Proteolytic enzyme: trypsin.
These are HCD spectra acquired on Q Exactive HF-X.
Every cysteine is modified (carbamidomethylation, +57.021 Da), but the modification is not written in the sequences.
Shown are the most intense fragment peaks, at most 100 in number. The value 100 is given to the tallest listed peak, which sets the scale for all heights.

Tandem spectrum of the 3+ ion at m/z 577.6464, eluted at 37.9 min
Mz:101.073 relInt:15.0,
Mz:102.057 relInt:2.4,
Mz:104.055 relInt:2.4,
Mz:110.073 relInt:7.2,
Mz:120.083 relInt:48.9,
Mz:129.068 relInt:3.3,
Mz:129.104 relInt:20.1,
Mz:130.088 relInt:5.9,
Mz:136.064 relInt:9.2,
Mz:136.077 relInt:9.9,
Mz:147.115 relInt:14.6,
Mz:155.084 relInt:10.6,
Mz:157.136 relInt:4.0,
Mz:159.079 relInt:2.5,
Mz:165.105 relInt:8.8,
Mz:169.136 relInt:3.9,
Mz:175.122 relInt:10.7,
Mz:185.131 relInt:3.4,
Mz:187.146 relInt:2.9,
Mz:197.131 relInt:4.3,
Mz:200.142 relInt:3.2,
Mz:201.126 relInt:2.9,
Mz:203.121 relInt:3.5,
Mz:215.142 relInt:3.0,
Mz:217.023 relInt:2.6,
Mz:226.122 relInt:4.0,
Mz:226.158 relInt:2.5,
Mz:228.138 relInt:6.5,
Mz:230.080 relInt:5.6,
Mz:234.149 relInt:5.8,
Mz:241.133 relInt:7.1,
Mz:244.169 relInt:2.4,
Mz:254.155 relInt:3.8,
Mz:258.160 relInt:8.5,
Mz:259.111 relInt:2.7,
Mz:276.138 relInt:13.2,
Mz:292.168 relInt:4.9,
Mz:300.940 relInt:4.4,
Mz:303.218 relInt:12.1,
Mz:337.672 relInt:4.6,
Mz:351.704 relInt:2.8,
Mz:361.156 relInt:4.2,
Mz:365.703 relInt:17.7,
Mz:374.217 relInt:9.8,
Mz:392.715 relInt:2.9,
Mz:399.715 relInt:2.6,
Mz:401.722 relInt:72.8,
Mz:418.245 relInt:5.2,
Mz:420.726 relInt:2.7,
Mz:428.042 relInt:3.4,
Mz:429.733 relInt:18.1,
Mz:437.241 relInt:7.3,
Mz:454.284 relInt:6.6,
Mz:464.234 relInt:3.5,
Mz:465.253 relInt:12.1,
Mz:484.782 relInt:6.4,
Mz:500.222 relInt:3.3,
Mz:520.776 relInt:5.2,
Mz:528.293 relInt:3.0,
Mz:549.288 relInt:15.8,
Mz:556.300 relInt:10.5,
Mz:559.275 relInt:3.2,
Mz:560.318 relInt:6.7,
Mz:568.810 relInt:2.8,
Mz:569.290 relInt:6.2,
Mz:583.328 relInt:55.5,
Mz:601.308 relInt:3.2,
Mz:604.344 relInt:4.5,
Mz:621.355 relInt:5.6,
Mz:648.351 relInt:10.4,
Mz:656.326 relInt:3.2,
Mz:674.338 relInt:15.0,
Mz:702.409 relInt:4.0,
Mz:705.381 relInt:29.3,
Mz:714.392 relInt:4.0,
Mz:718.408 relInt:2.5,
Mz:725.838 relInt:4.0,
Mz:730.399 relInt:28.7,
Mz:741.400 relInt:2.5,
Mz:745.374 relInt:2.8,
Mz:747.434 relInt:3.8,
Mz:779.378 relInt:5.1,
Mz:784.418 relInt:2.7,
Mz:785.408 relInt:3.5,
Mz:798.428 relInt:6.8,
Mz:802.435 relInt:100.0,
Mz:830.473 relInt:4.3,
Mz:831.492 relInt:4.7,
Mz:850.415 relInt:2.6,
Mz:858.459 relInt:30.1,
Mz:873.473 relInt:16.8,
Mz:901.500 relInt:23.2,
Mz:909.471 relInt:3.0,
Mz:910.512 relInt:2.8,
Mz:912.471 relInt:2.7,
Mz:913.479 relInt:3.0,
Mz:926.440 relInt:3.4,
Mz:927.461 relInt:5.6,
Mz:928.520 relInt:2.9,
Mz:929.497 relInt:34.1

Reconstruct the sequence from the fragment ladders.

The precursor is at m/z 577.6464, its charge is 3+, and its neutral mass is 1729.917 Da.

y ladder from the C-terminus, baseline water + proton = 19.018:
y1 147.115: +128.097 = K
y2 303.218: +156.103 = R
y3 418.245: +115.027 = D
y4 549.288: +131.043 = M
y ion 705.381: +156.093 = a gap that fits R, or G + V (order open)
y ion 802.435: +97.054 = P
y ion 873.473: +71.038 = A
Last y ion to whole peptide (MH+): 857.45 = a stretch that the mass alone does not identify

b ions read from the N-terminal end; the starting point is a proton (1.007):
b2 258.160: +257.153 = a gap that fits E + K, or R + T (order open)
b4 454.284: +196.124 = a gap that fits P + V (order open)
b5 583.328: +129.044 = E
b6 730.399: +147.071 = F
b7 858.459: +128.060 = Q
b8 929.497: +71.038 = A

Partial sequence: <257.153><196.124>EFQAP<156.093>MDRK.

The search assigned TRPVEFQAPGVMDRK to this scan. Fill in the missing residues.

- TR: calculated 257.149, observed 257.153
- PV: calculated 196.121, observed 196.124
- GV: calculated 156.090, observed 156.093
Peptide mass: 1729.893 Da (calculated).

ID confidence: 99%
Identified fragments: y7 = 802.435, y7 2+ = 401.722, b5 = 583.328, Imm-F = 120.083, b8 = 929.497, b7 = 858.459, y6 = 705.381, b6 = 730.399, a8 = 901.500, y1-H2O = 129.104, b7 2+ = 429.733, b6 2+ = 365.703, y8 = 873.473, y4 = 549.288, Imm-Q = 101.073, y1 = 147.115, int FQ = 276.138, y2 = 303.218, b8 2+ = 465.253, int PG = 155.084, b2 = 258.160, y8 2+ = 437.241, b2-NH3 = 241.133, b4 = 454.284, y1-NH3 = 130.088, y3 = 418.245, b5 2+ = 292.168, int PV = 197.131, int APG = 226.122, int PV-CO = 169.136, int PGV = 254.155, y7-NH3 = 785.408, int PGVMD = 500.222, int PGVMDR = 656.326, int PVEFQ = 601.308, b8-NH3 iso1 = 913.479, y7-H2O 2+ = 392.715, b8-NH3 = 912.471, y7-H2O = 784.418, b7-H2O 2+ = 420.726, Imm-E = 102.057, Imm-M = 104.055